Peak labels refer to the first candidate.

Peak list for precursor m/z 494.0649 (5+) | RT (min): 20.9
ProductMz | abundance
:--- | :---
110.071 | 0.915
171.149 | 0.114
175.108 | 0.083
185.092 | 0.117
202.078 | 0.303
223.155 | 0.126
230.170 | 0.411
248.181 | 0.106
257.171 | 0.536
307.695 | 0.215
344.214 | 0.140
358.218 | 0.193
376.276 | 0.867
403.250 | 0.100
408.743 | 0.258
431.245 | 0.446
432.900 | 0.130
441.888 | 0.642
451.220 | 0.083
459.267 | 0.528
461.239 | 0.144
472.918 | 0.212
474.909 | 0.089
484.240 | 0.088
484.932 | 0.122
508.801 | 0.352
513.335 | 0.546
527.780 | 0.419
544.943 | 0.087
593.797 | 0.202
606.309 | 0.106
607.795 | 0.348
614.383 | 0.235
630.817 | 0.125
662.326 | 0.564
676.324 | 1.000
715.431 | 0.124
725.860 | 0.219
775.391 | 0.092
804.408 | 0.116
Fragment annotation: 676.324 [b9 2+], 110.071 [H immonium], 376.276 [y1], 513.335 [y2], 257.171 [y2 2+], 459.267 [y6 2+], 527.780 [b7 2+], 230.170 [whole tag], 508.801 [y7 2+], 607.795 [b8 2+], 408.743 [y5 2+], 614.383 [y3], 725.860 [b10 2+], 307.695 [y3 2+], 358.218 [y4 2+], 715.431 [y4], 185.092 [SP internal], 775.391 [b11 2+], 484.240 [b10 3+], 451.220 [b9 3+]
Proposed sequence: (+229.16)-LNSPFEHC(+57.02)HVVTTTTHK(+229.16) 0.98
Modified residues: a TMT 6/10/11-plex tag on the N-terminus, carbamidomethylation on C8 and a TMT 6/10/11-plex tag on K17 | Calculated monoisotopic mass: 2465.2891 Da | Precursor mass error: -0.4 ppm | Intensity explained: 66% | Cleavages seen: 10 of 16 | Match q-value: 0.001 | Protein: Serine hydroxymethyltransferase (glyA, A0AAD0YTT6) | Measured neutral mass: 2465.288 Da

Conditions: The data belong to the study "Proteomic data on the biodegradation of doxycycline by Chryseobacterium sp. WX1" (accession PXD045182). The origin of the sample is Chryseobacterium sp. P567. Conditions of this sample: strain: WX1; material: cells; time: 24 h; medium: doxycycline degradation medium. Proteolysis: trypsin. Fragmentation by HCD; spectra measured on Orbitrap Exploris 480.